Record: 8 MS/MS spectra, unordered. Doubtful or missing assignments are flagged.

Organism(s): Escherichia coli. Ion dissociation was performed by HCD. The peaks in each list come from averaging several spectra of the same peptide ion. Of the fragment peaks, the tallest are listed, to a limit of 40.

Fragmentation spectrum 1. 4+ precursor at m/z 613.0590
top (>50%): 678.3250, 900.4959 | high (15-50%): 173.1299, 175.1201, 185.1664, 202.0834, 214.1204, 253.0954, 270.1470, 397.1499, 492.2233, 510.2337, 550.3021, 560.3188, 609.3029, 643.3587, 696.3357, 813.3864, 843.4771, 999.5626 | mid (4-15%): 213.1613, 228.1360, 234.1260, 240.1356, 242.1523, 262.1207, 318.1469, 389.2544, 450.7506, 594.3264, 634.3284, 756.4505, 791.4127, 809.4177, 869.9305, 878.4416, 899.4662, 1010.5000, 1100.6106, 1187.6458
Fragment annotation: {"560.32": "y5", "253.10": "b2", "397.15": "b4", "510.23": "b5", "609.30": "b6", "696.34": "b7", "809.42": "b8", "1010.50": "b10", "492.22": "b5-H2O", "678.33": "b7-H2O", "791.41": "b8-H2O", "878.44": "b9-H2O"}
Top candidate: DHGSLVSLSNFSTVGSLMGNLTRG
ID confidence: probable, 90%
Modifications: none
Order not shown by the fragments: D1-H2, G3-S4, S9-N10, F11-G19, N20-G24

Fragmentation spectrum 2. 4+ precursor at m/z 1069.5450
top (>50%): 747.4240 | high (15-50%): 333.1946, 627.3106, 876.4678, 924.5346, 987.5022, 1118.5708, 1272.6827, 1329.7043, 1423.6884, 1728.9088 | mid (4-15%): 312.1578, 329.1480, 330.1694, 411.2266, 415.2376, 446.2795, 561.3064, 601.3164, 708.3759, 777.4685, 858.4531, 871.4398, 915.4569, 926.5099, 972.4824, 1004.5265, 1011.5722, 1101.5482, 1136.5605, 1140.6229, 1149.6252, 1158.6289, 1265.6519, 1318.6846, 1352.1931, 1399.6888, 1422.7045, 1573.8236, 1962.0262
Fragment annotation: {"333.19": "y2", "446.28": "y3", "747.42": "y6", "876.47": "y7", "1004.53": "y8", "1118.57": "y9", "1318.68": "y11", "1728.91": "y15", "1149.63": "y20++", "1265.65": "y22++", "777.47": "b7", "924.53": "b8", "1011.57": "b9", "1158.63": "b10", "1272.68": "b11", "1329.70": "b12", "1573.82": "b14", "858.45": "y7-H2O", "987.50": "y8-NH3", "1101.55": "y9-NH3", "1140.62": "b10-H2O", "915.46": "b17-NH3++", "312.16": "int(ESI-H2O)", "329.15": "int(AEQ)", "330.17": "int(ESI)", "411.23": "int(PLAE)", "415.24": "int(PGFL)", "601.32": "int(PGFLW)"}
Top candidate: ATLLQLHFSFNGPFGDTMAEQLKPLAESINQEPGFLWK
ID confidence: probable, 90%
Modifications: none
Order not shown by the fragments: A1-H7, P13-F14, G15-D16, T17-M18, A19-K23, P24-E27, S28-I29, P33-F35, W37-K38

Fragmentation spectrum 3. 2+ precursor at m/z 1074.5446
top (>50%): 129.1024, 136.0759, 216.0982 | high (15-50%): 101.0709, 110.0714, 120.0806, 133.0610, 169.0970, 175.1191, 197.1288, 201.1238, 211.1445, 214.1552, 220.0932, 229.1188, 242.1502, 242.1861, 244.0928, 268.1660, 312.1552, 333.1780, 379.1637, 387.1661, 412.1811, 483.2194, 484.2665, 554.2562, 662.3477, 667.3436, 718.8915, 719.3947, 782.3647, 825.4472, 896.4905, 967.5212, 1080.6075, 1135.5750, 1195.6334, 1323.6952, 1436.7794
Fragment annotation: {"133.06": "y1", "220.09": "y2", "333.18": "y3", "825.45": "b8", "896.49": "b9", "967.52": "b10", "484.27": "b10++", "1080.61": "b11", "1195.63": "b12", "1323.70": "b13", "662.35": "b13++", "1436.78": "b14", "718.89": "b14++", "268.17": "b3-H2O", "412.18": "int(PEGQ)", "483.22": "int(PEGQA)", "554.26": "int(PEGQAA)", "101.07": "Imm-Q", "136.08": "Imm-Y", "719.39": "b14++ isotope"}
Top candidate: ATLKPEGQAALDQLYSQ[+0.9840]LSN
ID confidence: probable, 95%
Modifications: deamidation on Q17
Order not shown by the fragments: A1-Q8, Y15-Q17

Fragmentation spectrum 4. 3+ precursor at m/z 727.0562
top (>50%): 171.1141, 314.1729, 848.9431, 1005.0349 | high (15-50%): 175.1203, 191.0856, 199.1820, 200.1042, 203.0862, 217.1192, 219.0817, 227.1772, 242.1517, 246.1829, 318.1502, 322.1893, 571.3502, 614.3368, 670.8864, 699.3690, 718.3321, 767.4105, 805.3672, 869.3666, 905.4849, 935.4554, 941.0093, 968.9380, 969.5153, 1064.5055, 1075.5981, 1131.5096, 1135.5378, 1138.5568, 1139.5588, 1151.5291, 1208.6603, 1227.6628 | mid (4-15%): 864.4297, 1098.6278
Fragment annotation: {"175.12": "y1", "1075.60": "y9", "767.41": "y13++", "848.94": "y14++", "905.48": "y15++", "941.01": "y16++", "969.52": "y17++", "1005.03": "y18++", "171.11": "b2", "242.15": "b3", "200.10": "int(AGA)"}
Top candidate: AVAGALYSQDKGQTLEMIKR
ID confidence: probable, 90%
Modifications: none
Order not shown by the fragments: A1-V2, S8-K11, G12-K19

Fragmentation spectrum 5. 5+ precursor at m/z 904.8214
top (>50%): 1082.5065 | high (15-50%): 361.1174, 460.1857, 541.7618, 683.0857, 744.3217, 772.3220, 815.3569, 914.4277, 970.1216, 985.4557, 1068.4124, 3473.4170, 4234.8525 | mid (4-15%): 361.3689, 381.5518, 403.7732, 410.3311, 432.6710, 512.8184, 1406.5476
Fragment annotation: {"744.32": "y6", "815.36": "y7", "914.43": "y8", "985.46": "y9", "1082.51": "y10", "541.76": "y10++", "1406.55": "b11", "970.12": "b24+++", "361.12": "int(MND)", "460.19": "int(VMND)"}
Top candidate: DGQDC[+57.0215]ERWN[+0.9840]MLHPLETPRVPYIAQVMNDAPAVASTDYMK
ID confidence: uncertain, 55%

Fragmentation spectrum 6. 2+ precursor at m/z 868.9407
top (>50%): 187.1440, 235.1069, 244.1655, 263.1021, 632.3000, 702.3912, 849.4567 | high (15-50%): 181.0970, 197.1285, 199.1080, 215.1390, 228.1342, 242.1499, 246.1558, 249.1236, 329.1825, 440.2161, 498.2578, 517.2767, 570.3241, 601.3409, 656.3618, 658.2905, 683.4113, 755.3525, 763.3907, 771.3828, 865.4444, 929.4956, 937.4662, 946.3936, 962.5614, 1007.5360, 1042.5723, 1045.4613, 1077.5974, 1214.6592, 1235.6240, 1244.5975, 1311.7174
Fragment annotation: {"244.17": "y2", "929.50": "y9", "1042.57": "y10", "1214.66": "y12", "1311.72": "y13", "656.36": "y13++", "263.10": "b2", "235.11": "a2", "498.26": "int(PTALD)"}
Top candidate: DFYPTALDAADISIPK
ID confidence: probable, 90%
Modifications: none
Order not shown by the fragments: D1-F2, T5-A6, D8-I14, P15-K16

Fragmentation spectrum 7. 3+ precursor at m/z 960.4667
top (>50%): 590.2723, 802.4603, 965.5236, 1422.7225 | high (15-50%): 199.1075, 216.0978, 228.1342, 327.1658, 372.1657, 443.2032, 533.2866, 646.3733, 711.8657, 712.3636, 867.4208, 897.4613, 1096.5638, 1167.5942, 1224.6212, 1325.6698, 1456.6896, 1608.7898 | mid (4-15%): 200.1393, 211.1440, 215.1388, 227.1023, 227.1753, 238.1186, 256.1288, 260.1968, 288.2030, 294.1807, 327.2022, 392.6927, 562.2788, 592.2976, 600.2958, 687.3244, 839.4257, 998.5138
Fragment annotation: {"288.20": "y2", "533.29": "y4", "646.37": "y5", "802.46": "y7", "965.52": "y8", "1096.56": "y9", "1167.59": "y10", "1224.62": "y11", "1325.67": "y12", "1422.72": "y13", "711.87": "y13++", "1608.79": "y15", "372.17": "b3", "443.20": "b4", "590.27": "b5", "687.32": "b6", "392.69": "b7++", "897.46": "b8", "998.51": "b9", "562.28": "a5", "199.11": "int(PT)", "200.14": "int(LN-CO)", "211.14": "int(PL)", "215.14": "int(LT)", "216.10": "int(SAG)", "227.10": "int(EP)", "228.13": "int(LN)", "238.12": "int(PTG-H2O)", "256.13": "int(PTG)", "327.17": "int(PTGA)", "327.20": "int(VLN)", "712.36": "y13++ isotope"}
Top candidate: AYHAFPPLTN[+0.9840]SAGEPTGAMYGVLNMLR
ID confidence: secure, 99%
Modifications: deamidation on N10
Order not shown by the fragments: A1-H3, N10-A12, G13-E14, G21-V22, N24-M25, L26-R27

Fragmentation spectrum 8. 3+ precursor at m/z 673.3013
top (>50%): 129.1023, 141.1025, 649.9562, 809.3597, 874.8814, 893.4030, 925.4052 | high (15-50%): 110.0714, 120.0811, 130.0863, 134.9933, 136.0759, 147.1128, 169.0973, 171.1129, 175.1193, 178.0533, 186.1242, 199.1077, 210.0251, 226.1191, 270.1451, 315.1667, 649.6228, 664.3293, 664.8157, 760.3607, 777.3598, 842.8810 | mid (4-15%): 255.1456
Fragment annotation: {"175.12": "y1", "809.36": "y12++", "874.88": "y13++", "925.41": "y14++", "649.62": "y15+++", "169.10": "b2", "270.15": "b3", "777.36": "y12-CH4SO++", "842.88": "y13-CH4SO++", "893.40": "y14-CH4SO++", "141.10": "a2", "171.11": "int(PT-CO)", "199.11": "int(PT)", "110.07": "Imm-H", "120.08": "Imm-F", "136.08": "Imm-Y", "649.96": "y15+++ isotope"}
Top candidate: APTMAEM[+15.9949]YRDDVHFYR
ID confidence: probable, 90%
Modifications: oxidation on M7
Order not shown by the fragments: A5-Y15